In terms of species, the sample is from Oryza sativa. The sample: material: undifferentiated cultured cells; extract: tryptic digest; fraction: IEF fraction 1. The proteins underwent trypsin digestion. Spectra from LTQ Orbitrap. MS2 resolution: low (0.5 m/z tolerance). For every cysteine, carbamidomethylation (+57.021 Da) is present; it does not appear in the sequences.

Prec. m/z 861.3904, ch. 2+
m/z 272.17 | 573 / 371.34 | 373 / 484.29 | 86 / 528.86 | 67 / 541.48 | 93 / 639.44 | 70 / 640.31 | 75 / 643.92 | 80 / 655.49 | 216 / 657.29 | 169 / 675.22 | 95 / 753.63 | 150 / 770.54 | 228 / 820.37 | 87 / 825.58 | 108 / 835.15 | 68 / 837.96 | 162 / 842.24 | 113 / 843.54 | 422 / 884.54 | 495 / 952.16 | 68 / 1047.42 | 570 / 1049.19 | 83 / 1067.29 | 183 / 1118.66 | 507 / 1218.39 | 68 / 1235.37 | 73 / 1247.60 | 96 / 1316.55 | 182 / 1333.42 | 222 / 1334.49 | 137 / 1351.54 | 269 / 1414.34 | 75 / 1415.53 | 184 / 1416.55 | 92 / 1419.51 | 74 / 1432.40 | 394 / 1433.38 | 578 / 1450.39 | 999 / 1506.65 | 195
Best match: SQSGDEAYNDNGLVPR - 0.99
Modified residues: none | Precursor error: +0.6 ppm | Intensity explained: 65% | Cleavages seen: 12 of 15 | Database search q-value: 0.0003 | Protein's organism: Oryza sativa | Neutral mass: 1720.766 Da
Identified fragments: 272.17: y2, 371.34: y3, 484.29: y4, 541.48: y5, 655.49: y6, 770.54: y7, 884.54: y8, 1047.42: y9, 1118.66: y10, 1247.60: y11, 1419.51: y13, 1506.65: y14, 675.22: b7, 952.16: b9, 1067.29: b10, 1351.54: b13, 1450.39: b14, 657.29: b7-H2O, 820.37: b8-H2O, 1049.19: b10-H2O, 1333.42: b13-H2O